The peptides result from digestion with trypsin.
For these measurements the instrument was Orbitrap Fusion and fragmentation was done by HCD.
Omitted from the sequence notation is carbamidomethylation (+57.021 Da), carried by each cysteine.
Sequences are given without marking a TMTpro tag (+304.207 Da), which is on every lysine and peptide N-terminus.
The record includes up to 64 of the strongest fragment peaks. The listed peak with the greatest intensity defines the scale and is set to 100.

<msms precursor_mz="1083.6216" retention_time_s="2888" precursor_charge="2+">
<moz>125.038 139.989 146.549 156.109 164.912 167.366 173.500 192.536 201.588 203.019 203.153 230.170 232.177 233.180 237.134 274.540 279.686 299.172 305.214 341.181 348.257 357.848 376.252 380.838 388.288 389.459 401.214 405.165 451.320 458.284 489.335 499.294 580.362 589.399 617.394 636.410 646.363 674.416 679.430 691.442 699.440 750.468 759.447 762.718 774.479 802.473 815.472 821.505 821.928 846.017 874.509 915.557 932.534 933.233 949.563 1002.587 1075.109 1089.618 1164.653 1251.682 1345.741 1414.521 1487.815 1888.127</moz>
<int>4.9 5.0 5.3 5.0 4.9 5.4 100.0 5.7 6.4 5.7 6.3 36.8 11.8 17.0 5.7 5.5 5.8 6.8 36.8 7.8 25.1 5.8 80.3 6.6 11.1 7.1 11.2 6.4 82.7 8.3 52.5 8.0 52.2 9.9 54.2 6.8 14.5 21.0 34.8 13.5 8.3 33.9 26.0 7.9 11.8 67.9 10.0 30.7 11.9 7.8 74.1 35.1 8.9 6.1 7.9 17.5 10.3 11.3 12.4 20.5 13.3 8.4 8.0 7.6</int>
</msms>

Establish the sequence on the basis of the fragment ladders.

For precursor m/z 1083.6216 and charge 2+: neutral mass 2165.229 Da.

With water plus a proton (19.018) as the starting point, the y ladder from the C-terminus reads:
y1 451.320: +432.302 = K(+304.21)
y2 580.362: +129.042 = E
y3 679.430: +99.068 = V
y4 750.468: +71.038 = A
y5 821.505: +71.037 = A
y6 949.563: +128.058 = Q
y8 1164.653: +215.090 = a gap that may be N + T, or Q + S (this step gives no order)
y9 1251.682: +87.029 = S
From the last y ion to the whole peptide (MH+): 914.55 = a gap, not read here

b series (read from the N-terminus; start 1.007, a proton):
b1 376.252: +375.245 = A with the terminal +304.21
b2 489.335: +113.083 = L/I
b3 617.394: +128.059 = Q
b4 674.416: +57.022 = G
b5 802.473: +128.057 = Q
b6 915.557: +113.084 = L/I
b7 1002.587: +87.030 = S
b8 1089.618: +87.031 = S
b10 1345.741: +256.123 = a mass that would fit Q + Q
b12 1487.815: +142.074 = a mass that would fit A + A
Last b ion to whole peptide (MH+, less water): 660.41 = a gap, not read here

Across the two ladders, b 1089.618 to the complement of y 949.563: 128.06 = Q

This spectrum was matched to ALQGQISSQQAAVEK, which has a computed mass of 2165.230 Da. These steps cannot tell L from I.

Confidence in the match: almost certain
Peak labels: internal LQG 299.17; tag ion 305.21; a1 348.26; b1 376.25; y1 451.32; b2 489.34; y2 580.36; a3 589.40; b3 617.39; b4 674.42; y3 679.43; y4 750.47; a5 774.48; b5 802.47; y5 821.51; b6 915.56; y6-NH3 932.53; y6 949.56; b7 1002.59; parent-NH3 2+ 1075.11; b8 1089.62; y8 1164.65; y9 1251.68; b10 1345.74; b12 1487.82